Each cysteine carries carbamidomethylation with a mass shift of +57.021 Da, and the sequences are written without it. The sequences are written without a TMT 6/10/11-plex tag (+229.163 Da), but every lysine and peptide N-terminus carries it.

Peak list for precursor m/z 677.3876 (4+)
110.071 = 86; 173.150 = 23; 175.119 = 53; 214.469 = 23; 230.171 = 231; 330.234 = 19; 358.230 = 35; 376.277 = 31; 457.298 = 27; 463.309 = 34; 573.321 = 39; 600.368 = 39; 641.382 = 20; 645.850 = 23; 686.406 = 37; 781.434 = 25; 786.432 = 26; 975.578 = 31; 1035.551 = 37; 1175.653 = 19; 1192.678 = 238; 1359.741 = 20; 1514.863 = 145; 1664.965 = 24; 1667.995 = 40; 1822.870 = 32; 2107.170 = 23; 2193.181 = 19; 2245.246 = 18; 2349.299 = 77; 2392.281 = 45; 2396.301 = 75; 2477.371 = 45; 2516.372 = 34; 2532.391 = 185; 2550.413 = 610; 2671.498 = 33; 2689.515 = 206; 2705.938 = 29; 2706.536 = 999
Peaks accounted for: 376.277 [y_1]; 463.309 [y_2]; 600.368 [y_3]; 786.432 [y_5]; 1192.678 [y_8]; 1664.965 [y_10]; 2349.299 [y_16]; 358.230 [b_1]; 573.321 [b_3]; 686.406 [b_4]; 1514.863 [b_9]; 2107.170 [b_14]; 1175.653 [y_8-NH3]; 2245.246 [y_15-NH3]; 330.234 [a_1]; 2706.536 [precursor]; 110.071 [imm(H)]; 230.171 [cleaved tag]
Putative peptide: QSQLVQEKDHLRGEHSK, confident, 99%
Mods: only the fixed ones
Formula: C108[13C]12H199N32[15N]3O35
Monoisotopic mass: 2705.5181 Da
Precursor mass error: +1.2 ppm
Explained intensity: 56%
Bond coverage: 9 of 16
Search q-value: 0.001
Protein: Alpha-taxilin (TXLNA, P40222)
Species: Homo sapiens
Measured neutral mass: 2705.521 Da
Stretches of unproven order: S2-Q3, V5-E7, K8-D9, H10-R12, G13-E14

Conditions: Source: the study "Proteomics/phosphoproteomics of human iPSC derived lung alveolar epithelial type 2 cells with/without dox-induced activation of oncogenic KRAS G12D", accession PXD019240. The sample derives from Homo sapiens. Recorded for this sample: strain: iPSC line with NKX2-1 GFP and SFTPC tdTomato reporters; material: iPSC-derived alveolar epithelial type 2 cells; genotype: doxycycline-inducible KRAS G12D in AAVS1; extract: whole proteome; tmt mix: doxycycline vs vehicle. Proteins were cut into peptides with trypsin. For these measurements the instrument was Q Exactive HF-X. Note that fragments of known charge are reported as if singly charged.